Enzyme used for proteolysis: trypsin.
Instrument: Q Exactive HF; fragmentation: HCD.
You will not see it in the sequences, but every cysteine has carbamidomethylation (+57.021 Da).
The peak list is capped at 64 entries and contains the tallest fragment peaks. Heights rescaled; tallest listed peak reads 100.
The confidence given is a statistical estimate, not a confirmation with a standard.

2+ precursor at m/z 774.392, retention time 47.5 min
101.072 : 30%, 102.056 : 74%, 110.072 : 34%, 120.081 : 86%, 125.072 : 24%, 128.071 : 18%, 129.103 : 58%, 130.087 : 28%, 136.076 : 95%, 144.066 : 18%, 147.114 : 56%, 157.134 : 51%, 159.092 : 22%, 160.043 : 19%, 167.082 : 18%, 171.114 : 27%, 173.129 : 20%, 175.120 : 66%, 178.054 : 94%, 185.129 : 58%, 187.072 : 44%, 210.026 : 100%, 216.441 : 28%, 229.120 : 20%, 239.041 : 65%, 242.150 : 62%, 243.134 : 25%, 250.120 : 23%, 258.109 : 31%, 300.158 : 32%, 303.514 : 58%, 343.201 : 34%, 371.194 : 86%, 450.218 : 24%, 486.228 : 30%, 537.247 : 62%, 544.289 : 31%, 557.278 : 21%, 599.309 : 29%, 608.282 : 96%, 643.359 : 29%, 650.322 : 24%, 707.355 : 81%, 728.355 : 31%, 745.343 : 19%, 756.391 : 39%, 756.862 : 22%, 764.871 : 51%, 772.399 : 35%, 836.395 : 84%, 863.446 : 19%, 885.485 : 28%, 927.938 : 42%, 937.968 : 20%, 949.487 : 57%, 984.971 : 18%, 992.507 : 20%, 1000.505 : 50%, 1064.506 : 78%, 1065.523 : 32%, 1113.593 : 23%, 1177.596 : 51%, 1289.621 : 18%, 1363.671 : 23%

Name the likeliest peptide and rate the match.
IAGELDLEVASQM[+15.9949]R (99%)

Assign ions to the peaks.
| m/z | ion |
|---|---|
| 175.120 | y1 |
| 450.218 | y3 |
| 537.247 | y4 |
| 608.282 | y5 |
| 707.355 | y6 |
| 836.395 | y7 |
| 949.487 | y8 |
| 1064.506 | y9 |
| 1177.596 | y10 |
| 1363.671 | y12 |
| 185.129 | b2 |
| 242.150 | b3 |
| 371.194 | b4 |
| 599.309 | b6 |
| 544.289 | y5-64 |
| 772.399 | y7-64 |
| 885.485 | y8-64 |
| 1000.505 | y9-64 |
| 1113.593 | y10-64 |
| 1289.621 | y11-17 |
| 157.134 | a2 |
| 343.201 | a4 |
| 258.109 | internal AGE |
| 300.158 | internal GEL |
| 101.072 | imm Q |
| 102.056 | imm E |

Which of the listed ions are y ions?
y1, y3, y4, y5, y6, y7, y8, y9, y10 and y12.

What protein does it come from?
Anti-sigma factor antagonist (KB449_21720, A0ABT6TLI0, Cohnella hashimotonis), residues 21 to 34.

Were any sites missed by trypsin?
There are none.